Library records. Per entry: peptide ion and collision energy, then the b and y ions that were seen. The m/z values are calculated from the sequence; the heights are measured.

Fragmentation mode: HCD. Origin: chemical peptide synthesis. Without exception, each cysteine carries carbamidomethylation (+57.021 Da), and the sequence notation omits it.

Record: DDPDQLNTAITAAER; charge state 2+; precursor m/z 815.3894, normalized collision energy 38
[175.12]=54.7 y1
[231.06]=8.0 b2
[304.16]=10.7 y2
[328.11]=8.0 b3
[375.20]=18.7 y3
[443.14]=5.3 b4
[446.24]=22.7 y4
[547.28]=54.7 y5
[571.20]=10.7 b5
[660.37]=40.0 y6
[684.28]=5.3 b6
[731.40]=46.7 y7
[832.45]=46.7 y8
[946.50]=100.0 y9
[1059.58]=49.3 y10
[1187.64]=13.3 y11
[1302.66]=10.7 y12
[1399.72]=1.3 y13

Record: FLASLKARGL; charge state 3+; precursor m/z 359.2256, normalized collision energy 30
[132.10]=1.0 y1
[189.12]=1.0 y2
[261.16]=7.0 b2
[272.68]=19.0 y5 2+
[329.22]=23.0 y6 2+
[345.22]=6.0 y3
[372.74]=61.0 y7 2+
[408.26]=100.0 y8 2+
[416.26]=69.0 y4
[464.80]=39.0 y9 2+
[544.36]=84.0 y5
[657.44]=30.0 y6
[744.47]=45.0 y7
[815.51]=13.0 y8

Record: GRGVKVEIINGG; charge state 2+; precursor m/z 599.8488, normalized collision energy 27
[133.06]=9.0 y2
[214.13]=6.0 b2
[247.10]=66.0 y3
[360.19]=21.0 y4
[363.72]=13.0 b7 2+
[370.22]=16.0 b4
[420.26]=86.0 b8 2+
[473.27]=5.0 y5
[476.80]=100.0 b9 2+
[498.31]=19.0 b5
[533.82]=65.0 b10 2+
[562.33]=23.0 b11 2+
[571.34]=6.0 y11 2+
[597.38]=35.0 b6
[602.31]=6.0 y6
[726.43]=52.0 b7
[829.48]=3.0 y8
[839.51]=76.0 b8
[952.59]=93.0 b9
[985.57]=3.0 y10

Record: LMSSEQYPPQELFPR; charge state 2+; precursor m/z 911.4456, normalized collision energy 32
[175.12]=3.0 y1
[245.13]=6.0 b2
[272.17]=10.0 y2
[332.16]=3.0 b3
[419.24]=5.0 y3
[443.74]=1.0 y7 2+
[492.27]=11.0 y8 2+
[532.32]=4.0 y4
[548.24]=1.0 b5
[661.37]=3.0 y5
[676.30]=3.0 b6
[839.36]=3.0 b7
[886.48]=10.0 y7
[936.41]=1.0 b8
[983.53]=100.0 y8
[1146.59]=19.0 y9
[1274.65]=8.0 y10
[1403.70]=3.0 y11
[1490.73]=2.0 y12
[1577.76]=4.0 y13